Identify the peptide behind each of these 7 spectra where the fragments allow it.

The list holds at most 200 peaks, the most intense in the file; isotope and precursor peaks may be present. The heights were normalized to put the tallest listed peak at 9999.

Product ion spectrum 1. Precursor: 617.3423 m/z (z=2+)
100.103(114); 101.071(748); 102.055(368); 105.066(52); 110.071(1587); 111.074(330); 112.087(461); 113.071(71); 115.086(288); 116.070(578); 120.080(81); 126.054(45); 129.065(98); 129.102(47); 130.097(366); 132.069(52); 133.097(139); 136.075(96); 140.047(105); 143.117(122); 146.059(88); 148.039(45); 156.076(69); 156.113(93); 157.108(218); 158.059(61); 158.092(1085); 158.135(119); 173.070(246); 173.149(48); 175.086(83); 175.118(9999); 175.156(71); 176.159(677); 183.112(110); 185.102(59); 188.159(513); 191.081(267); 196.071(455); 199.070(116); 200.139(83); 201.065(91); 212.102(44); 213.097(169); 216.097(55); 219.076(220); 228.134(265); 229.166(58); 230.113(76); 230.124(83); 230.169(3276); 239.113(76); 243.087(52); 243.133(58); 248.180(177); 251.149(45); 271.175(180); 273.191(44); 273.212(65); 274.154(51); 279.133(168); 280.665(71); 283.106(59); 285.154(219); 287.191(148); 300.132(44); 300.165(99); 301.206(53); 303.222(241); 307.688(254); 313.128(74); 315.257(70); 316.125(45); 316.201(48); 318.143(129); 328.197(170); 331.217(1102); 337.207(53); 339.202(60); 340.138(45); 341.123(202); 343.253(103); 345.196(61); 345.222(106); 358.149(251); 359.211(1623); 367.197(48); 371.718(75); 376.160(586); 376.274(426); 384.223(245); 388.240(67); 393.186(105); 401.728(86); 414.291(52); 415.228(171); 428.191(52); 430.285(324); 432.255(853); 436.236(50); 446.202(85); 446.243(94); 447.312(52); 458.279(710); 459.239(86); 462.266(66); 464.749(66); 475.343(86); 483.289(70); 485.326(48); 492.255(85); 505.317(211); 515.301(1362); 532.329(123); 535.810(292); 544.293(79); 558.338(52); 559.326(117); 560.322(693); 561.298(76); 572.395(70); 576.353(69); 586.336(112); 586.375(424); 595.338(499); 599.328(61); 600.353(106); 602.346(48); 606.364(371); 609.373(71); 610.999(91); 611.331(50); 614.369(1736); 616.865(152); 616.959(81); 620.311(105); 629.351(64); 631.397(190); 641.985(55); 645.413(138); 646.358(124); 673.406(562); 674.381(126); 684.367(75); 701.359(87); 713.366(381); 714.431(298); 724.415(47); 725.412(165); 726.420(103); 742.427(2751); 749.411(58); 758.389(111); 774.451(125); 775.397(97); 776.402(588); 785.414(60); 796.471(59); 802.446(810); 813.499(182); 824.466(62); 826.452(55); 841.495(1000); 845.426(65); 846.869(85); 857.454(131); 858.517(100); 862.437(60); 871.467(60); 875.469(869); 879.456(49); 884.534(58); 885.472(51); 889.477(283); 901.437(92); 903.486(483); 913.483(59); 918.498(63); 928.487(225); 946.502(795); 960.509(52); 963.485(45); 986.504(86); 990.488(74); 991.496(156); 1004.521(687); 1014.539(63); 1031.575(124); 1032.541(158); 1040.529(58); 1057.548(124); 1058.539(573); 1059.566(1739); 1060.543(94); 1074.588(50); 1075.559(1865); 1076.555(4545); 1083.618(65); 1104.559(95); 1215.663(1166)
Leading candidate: [+229.1629]-EVGVQVW[+31.9898]R, 0.90
Monoisotopic mass: 1232.6716 Da | Bond coverage: 7 of 7 | Precursor neutral mass: 1232.670 Da
Peak identities: 175.118 = y1; 230.169 = intact tag; 742.427 = b5; 1059.566 = b7; 614.369 = b4; 359.211 = b1; 515.301 = b3; 331.217 = a1; 158.092 = y1-17; 841.495 = b6; 875.469 = y7; 101.071 = immonium Q; 458.279 = b2; 776.402 = y6; 376.160 = y2-17; 112.087 = immonium R-17; 586.375 = a4; 102.055 = immonium E; 430.285 = a2; 714.431 = a5; 228.134 = int. VQ; 384.223 = int. VGVQ; 285.154 = int. GVQ; 157.108 = y1-18; 813.499 = a6; 318.143 = int. VW[+31.9898]; 1031.575 = a7; 620.311 = y4; 393.186 = y2; 446.202 = int. QVW[+31.9898]; 492.255 = y3; 200.139 = int. VQ-28; 824.466 = b6-17; 724.415 = b5-18

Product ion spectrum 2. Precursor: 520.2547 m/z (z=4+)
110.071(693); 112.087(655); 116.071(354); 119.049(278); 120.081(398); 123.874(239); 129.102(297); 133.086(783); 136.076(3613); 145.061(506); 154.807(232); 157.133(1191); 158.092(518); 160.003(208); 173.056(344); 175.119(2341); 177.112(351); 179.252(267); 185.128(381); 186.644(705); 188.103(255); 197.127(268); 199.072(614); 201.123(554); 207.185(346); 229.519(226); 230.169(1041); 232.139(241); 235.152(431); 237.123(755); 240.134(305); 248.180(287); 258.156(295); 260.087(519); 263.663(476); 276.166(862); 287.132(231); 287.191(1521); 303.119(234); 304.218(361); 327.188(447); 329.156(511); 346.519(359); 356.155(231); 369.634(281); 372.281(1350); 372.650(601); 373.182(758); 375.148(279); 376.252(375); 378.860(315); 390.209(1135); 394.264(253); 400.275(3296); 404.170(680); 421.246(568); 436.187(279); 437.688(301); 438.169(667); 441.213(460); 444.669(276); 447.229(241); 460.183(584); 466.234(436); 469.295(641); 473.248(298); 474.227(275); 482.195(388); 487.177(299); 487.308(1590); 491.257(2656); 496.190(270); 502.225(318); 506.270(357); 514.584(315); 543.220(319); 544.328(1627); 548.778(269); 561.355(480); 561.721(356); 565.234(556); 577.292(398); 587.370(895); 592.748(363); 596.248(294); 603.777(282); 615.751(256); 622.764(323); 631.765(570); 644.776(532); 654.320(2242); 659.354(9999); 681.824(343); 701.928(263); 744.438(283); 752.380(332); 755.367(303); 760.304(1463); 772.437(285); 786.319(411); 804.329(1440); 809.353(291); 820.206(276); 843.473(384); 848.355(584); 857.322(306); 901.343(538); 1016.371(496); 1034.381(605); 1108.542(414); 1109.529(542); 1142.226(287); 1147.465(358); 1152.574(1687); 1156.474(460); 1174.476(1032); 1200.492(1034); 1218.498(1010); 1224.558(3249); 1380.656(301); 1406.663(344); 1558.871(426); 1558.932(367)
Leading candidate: [+229.1629]-GISGDIAIDDVTYTNTR + a calcium ion in place of two protons (+37.947 Da) (site open), 0.90
Precursor neutral mass: 2076.990 Da
Peak identities: 659.354 = b5; 136.076 = immonium Y; 400.275 = b2; 1224.558 = b10; 491.257 = y4; 175.119 = y1; 654.320 = y5; 544.328 = b4; 487.308 = b3; 287.191 = b1; 372.281 = a2; 157.133 = int. IA-28; 390.209 = y3; 230.169 = intact tag; 1218.498 = y10-17; 276.166 = y2; 373.182 = y3-17; 112.087 = immonium R-17; 469.295 = b3-18; 201.123 = int. IS; 1109.529 = b9; 644.776 = y11-18^2+; 260.087 = int. SGD; 158.092 = y1-17; 145.061 = int. SG; 843.473 = b7; 185.128 = int. IA; 561.721 = y9^2+; 1406.663 = b12-18; 173.056 = int. GD; 755.367 = y6; 473.248 = y4-18; 258.156 = y2-18; 772.437 = b6; 474.227 = y4-17

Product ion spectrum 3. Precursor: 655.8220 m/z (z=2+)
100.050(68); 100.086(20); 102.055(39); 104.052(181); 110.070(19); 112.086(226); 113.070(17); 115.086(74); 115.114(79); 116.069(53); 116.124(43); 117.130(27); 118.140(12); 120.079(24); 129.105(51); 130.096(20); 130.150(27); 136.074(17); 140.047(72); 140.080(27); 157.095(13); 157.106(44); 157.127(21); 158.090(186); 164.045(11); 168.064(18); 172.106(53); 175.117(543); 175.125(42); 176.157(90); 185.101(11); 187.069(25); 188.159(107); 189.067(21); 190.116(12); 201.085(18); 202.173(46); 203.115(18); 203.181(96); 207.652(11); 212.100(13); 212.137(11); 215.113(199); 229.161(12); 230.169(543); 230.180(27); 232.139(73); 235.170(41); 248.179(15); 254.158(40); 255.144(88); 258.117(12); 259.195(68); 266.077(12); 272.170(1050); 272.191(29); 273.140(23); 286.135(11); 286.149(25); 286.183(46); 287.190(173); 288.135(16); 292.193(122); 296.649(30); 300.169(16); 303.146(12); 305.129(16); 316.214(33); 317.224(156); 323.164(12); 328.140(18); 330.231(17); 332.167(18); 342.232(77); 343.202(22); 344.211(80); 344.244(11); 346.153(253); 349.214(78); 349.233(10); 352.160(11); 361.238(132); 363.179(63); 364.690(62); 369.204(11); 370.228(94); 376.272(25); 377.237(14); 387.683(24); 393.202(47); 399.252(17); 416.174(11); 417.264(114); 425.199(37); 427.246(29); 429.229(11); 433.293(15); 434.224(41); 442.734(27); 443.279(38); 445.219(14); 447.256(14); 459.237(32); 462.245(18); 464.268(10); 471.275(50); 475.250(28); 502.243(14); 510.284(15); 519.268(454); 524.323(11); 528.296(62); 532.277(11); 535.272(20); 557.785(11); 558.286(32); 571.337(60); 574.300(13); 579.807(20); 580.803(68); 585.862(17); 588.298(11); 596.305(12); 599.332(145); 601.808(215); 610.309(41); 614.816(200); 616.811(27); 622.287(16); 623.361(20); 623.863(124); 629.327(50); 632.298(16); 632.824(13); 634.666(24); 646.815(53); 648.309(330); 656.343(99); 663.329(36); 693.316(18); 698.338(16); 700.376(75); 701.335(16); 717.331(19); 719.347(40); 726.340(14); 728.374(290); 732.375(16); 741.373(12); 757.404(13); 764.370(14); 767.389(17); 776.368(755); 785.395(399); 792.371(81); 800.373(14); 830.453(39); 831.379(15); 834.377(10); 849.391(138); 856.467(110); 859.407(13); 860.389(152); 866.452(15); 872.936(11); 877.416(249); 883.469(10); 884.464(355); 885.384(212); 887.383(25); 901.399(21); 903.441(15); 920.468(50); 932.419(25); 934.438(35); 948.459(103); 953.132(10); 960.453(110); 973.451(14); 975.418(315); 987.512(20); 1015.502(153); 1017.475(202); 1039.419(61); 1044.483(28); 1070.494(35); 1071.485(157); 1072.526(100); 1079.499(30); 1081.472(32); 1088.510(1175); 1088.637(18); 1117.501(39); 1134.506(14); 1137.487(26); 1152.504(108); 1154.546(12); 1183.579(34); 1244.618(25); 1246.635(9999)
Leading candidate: [+229.1629]-GM[+15.9949]TGAQ[+0.9840]GVMGR, 0.99
Monoisotopic mass: 1309.6321 Da | Bond coverage: 10 of 10 | Precursor neutral mass: 1309.629 Da
Peak identities: 776.368 = y8; 175.117 = y1; 230.169 = intact tag; 519.268 = y5; 785.395 = b7-64; 884.464 = b8-64; 648.309 = y6; 728.374 = b6-64; 346.153 = y3-17; 877.416 = y9; 112.086 = immonium R-17; 215.113 = y2-17; 158.090 = y1-17; 104.052 = immonium M; 287.190 = b1; 1015.502 = b9-64; 860.389 = y9-17; 599.332 = b5-64; 849.391 = b7; 960.453 = y10-64; 948.459 = b8; 1072.526 = b10-64; 370.228 = b2-64; 792.371 = b6; 232.139 = y2; 259.195 = a1; 363.179 = y3; 528.296 = b4-64; 646.815 = precursor-18^2+; 471.275 = b3-64; 920.468 = a8; 157.106 = y1-18; 434.224 = b2; 719.347 = y7; 663.329 = b5; 1079.499 = b9; 535.272 = b3; 462.245 = y4; 831.379 = b7-18; 502.243 = y5-17; 445.219 = y4-17; 859.407 = y9-18

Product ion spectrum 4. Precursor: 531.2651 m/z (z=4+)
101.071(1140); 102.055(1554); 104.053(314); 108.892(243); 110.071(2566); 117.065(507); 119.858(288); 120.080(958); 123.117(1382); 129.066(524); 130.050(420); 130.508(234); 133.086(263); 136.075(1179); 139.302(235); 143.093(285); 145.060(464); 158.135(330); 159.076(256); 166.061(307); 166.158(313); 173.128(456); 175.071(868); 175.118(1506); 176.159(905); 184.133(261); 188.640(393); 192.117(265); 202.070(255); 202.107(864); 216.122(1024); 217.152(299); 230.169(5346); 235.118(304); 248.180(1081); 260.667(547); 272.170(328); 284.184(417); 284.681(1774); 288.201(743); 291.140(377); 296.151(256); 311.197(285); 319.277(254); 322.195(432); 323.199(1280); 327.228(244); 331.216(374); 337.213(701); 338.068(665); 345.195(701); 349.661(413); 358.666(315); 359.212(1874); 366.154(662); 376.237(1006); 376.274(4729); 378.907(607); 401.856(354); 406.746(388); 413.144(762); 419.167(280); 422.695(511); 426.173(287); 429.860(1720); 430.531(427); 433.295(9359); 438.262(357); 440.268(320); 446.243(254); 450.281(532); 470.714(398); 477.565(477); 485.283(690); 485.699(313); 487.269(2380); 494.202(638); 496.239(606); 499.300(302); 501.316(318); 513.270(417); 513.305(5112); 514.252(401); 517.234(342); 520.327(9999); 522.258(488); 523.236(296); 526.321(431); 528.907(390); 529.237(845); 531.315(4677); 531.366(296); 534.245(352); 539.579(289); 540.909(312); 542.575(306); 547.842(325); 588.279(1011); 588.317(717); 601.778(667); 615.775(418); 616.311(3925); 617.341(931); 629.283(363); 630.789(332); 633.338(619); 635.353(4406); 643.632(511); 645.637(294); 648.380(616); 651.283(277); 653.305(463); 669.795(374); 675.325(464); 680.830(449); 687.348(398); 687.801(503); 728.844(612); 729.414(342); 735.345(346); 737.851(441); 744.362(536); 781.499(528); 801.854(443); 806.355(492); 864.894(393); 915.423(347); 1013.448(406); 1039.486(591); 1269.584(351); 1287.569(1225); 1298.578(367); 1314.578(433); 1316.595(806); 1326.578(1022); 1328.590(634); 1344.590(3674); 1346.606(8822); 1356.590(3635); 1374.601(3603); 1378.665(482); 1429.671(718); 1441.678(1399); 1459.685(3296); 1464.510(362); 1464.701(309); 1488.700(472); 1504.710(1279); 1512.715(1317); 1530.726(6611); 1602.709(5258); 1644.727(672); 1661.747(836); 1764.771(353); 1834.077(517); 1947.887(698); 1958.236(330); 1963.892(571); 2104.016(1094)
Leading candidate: not identified
Precursor neutral mass: 2121.031 Da

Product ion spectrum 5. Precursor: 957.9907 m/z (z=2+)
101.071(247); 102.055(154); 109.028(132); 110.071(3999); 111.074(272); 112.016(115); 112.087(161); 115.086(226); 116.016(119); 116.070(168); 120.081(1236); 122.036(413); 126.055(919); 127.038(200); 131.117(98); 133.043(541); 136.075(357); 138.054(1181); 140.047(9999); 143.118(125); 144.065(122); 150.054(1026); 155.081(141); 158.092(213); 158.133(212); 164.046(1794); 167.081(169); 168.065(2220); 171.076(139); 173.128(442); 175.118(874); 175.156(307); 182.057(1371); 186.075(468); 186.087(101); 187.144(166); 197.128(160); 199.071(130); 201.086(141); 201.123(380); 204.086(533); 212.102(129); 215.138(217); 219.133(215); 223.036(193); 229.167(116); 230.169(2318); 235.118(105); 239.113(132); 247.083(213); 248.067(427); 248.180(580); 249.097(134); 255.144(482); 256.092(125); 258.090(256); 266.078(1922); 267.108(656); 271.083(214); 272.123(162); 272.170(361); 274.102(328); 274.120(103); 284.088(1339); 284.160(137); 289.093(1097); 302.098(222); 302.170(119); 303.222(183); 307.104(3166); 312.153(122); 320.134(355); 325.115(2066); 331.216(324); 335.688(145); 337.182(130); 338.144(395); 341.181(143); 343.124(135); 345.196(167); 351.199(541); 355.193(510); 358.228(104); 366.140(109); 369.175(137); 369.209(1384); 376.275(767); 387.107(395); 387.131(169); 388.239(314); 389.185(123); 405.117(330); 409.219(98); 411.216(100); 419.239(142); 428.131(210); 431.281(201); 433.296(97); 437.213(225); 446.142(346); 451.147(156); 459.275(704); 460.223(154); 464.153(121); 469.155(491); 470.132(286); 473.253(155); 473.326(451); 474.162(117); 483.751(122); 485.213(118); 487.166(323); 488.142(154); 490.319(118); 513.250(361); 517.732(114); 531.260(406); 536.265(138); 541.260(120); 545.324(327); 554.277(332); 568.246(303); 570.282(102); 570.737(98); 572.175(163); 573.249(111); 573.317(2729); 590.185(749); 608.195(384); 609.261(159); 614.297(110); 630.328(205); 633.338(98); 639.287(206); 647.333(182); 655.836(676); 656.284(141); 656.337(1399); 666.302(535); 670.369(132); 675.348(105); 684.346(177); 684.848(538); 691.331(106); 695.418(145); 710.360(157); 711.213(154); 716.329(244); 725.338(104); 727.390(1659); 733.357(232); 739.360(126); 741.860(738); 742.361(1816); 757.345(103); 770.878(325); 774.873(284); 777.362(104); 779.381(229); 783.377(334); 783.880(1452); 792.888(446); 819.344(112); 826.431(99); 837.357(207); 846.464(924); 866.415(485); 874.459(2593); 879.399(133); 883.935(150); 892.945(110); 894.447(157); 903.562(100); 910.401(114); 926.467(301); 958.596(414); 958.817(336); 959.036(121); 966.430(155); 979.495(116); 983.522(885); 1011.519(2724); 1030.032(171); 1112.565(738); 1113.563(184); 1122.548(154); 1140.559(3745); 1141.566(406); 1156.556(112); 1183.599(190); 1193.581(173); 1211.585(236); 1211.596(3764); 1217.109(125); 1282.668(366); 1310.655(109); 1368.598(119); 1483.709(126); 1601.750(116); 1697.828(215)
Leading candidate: [+229.1629]-TGANPGFHEAVGDTLSL, 0.99
Monoisotopic mass: 1913.9686 Da | Bond coverage: 14 of 16 | Precursor neutral mass: 1913.967 Da
Peak identities: 110.071 = immonium H; 1211.596 = b10; 1140.559 = b9; 573.317 = b4; 1011.519 = b8; 874.459 = b7; 230.169 = intact tag; 727.390 = b6; 120.081 = immonium F; 846.464 = a7; 983.522 = a8; 741.860 = b13^2+; 1112.565 = a9; 459.275 = b3; 655.836 = b11^2+; 792.888 = y16^2+; 1141.566 = b9 isotope; 338.144 = int. HEA; 201.123 = y2-18; 1282.668 = a11; 320.134 = int. HEA-18; 783.377 = b14-18^2+; 274.102 = int. GDT; 545.324 = a4; 331.216 = b1; 388.239 = b2; 568.246 = int. PGFHE; 111.074 = immonium H isotope; 437.213 = int. HEAV; 219.133 = y2; 639.287 = int. PGFHEA; 431.281 = a3; 1183.599 = a10; 1113.563 = a9 isotope; 303.222 = a1; 684.346 = b12^2+; 1193.581 = b10-18; 272.123 = int. VGD; 710.360 = b6-17; 1122.548 = b9-18; 102.055 = immonium E; 883.935 = b16-17^2+; 284.160 = int. TLS-18; 670.369 = b5; 256.092 = int. GDT-18; 302.170 = int. TLS; 485.213 = int. FHEA; 614.297 = y12-18^2+; 1310.655 = b11

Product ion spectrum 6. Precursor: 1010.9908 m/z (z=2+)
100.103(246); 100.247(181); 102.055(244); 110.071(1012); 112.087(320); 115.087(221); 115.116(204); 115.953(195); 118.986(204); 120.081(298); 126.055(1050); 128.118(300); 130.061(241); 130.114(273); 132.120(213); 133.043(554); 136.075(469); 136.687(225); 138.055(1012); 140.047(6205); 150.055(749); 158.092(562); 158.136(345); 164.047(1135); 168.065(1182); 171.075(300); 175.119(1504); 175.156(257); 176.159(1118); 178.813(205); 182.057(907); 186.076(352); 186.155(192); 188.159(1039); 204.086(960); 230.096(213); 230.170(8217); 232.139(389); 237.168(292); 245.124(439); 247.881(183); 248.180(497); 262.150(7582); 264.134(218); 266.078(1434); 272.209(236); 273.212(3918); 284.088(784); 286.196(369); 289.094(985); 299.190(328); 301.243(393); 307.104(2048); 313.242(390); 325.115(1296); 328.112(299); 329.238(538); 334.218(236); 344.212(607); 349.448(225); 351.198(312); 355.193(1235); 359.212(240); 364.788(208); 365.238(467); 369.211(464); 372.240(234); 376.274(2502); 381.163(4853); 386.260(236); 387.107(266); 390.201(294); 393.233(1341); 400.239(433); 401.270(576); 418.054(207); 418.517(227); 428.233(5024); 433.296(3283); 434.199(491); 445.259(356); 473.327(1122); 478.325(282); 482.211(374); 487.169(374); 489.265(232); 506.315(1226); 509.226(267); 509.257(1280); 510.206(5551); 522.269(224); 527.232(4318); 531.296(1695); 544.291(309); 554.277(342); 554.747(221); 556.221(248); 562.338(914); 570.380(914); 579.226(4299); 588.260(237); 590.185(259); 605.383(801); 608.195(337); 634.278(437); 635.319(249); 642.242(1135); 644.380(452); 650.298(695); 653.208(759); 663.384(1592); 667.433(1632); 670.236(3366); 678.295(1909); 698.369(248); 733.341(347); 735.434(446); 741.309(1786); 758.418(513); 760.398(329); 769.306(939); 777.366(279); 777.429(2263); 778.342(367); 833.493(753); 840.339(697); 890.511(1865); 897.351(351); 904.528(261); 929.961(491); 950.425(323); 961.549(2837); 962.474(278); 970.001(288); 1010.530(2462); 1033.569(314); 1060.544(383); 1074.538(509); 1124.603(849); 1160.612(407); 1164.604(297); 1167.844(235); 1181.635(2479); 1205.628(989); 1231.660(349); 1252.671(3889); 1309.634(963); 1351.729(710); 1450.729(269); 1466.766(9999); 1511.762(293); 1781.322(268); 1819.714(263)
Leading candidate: [+229.1629]-C[+47.9847]EC[+57.0215]VAGYALNTEGK[+229.1629], 0.90
Monoisotopic mass: 2019.9647 Da | Bond coverage: 13 of 13 | Precursor neutral mass: 2019.967 Da
Peak identities: 230.170 = intact tag; 510.206 = b2; 381.163 = b1; 1252.671 = y10; 670.236 = b3; 433.296 = y2; 961.549 = y7; 376.274 = y1; 1181.635 = y9; 777.429 = y5; 890.511 = y6; 741.309 = a4; 663.384 = y4; 642.242 = a3; 769.306 = b4; 562.338 = y3; 1124.603 = y8; 1351.729 = y11; 840.339 = b5; 133.043 = immonium C(cam); 136.075 = immonium Y; 482.211 = a2; 760.398 = y5-17; 1164.604 = y9-17; 1511.762 = y12; 102.055 = immonium E

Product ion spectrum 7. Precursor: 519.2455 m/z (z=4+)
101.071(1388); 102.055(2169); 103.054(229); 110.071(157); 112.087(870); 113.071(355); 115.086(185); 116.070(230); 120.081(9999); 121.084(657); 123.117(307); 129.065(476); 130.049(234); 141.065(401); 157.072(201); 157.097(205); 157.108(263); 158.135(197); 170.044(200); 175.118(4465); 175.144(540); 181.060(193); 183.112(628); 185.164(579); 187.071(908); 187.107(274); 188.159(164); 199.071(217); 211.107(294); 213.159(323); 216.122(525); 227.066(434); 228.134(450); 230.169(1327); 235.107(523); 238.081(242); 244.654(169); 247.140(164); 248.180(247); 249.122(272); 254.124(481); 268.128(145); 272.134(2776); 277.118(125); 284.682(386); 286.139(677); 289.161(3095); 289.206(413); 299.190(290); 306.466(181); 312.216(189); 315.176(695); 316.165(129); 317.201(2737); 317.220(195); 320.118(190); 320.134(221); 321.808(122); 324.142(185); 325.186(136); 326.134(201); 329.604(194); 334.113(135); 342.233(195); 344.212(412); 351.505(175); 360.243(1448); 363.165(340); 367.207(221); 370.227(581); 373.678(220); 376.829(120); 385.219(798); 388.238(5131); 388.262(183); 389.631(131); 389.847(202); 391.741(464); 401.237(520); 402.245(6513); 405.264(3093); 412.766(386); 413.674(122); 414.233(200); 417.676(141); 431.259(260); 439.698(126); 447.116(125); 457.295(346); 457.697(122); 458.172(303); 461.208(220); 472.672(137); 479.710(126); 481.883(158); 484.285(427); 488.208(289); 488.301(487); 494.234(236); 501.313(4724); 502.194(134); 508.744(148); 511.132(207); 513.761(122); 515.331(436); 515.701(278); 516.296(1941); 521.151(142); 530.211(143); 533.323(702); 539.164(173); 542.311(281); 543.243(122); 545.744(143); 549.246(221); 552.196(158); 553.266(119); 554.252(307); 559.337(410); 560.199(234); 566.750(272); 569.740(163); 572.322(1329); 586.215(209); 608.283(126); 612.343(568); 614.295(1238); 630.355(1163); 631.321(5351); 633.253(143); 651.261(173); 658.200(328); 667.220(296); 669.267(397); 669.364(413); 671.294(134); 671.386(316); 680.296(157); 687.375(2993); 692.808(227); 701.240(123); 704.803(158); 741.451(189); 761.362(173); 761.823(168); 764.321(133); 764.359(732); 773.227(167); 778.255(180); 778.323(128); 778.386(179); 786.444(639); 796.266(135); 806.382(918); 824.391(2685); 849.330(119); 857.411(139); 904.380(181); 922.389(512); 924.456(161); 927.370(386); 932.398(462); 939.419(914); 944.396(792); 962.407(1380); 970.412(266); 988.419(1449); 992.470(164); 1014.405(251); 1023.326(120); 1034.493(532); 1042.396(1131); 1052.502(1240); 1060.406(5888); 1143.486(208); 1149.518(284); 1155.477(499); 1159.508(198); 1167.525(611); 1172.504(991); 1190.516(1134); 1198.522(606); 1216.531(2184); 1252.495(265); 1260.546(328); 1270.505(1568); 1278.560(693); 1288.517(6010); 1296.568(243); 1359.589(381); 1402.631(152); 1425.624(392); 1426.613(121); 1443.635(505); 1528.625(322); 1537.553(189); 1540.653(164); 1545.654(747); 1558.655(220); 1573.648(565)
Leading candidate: [+229.1629]-SAQDFEDLDVGEVLNR plus a calcium ion in place of two protons (+37.947 Da), site not determined, 0.90
Precursor neutral mass: 2072.953 Da
Peak identities: 120.081 = immonium F; 402.245 = y3; 1288.517 = b9; 631.321 = b4; 388.238 = b2; 501.313 = y4; 175.118 = y1; 289.161 = y2; 687.375 = y6; 272.134 = y2-17; 317.201 = b1; 102.055 = immonium E; 516.296 = b3; 1270.505 = b9-18; 360.243 = a2; 101.071 = immonium Q; 230.169 = intact tag; 1052.502 = y9; 614.295 = b4-17; 630.355 = y5; 939.419 = y8; 187.071 = int. GE; 112.087 = immonium R-17; 385.219 = y3-17; 1545.654 = a12; 1278.560 = y11-18; 286.139 = int. VGE; 121.084 = immonium F isotope; 786.444 = y7; 1167.525 = y10; 370.227 = b2-18; 185.164 = int. VL-28; 612.343 = y5-18; 1573.648 = b12; 1034.493 = y9-18; 922.389 = y8-17; 1443.635 = y12; 488.301 = a3; 228.134 = int. LN; 484.285 = y4-17; 289.206 = a1; 669.364 = y6-18; 1425.624 = y12-18; 213.159 = int. VL; 1149.518 = y10-18; 249.122 = int. FE-28; 157.108 = y1-18; 1296.568 = y11; 461.208 = y8-18^2+; 1558.655 = y13; 511.132 = int. EDLD[+37.9469]; 157.097 = int. VG; 778.386 = b5; 761.362 = b5-17; 1540.653 = y13-18; 268.128 = int. VGE-18; 277.118 = int. FE

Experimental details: The sample material stems from Nematostella vectensis. Cleavage enzyme: trypsin. Instrument: Q Exactive.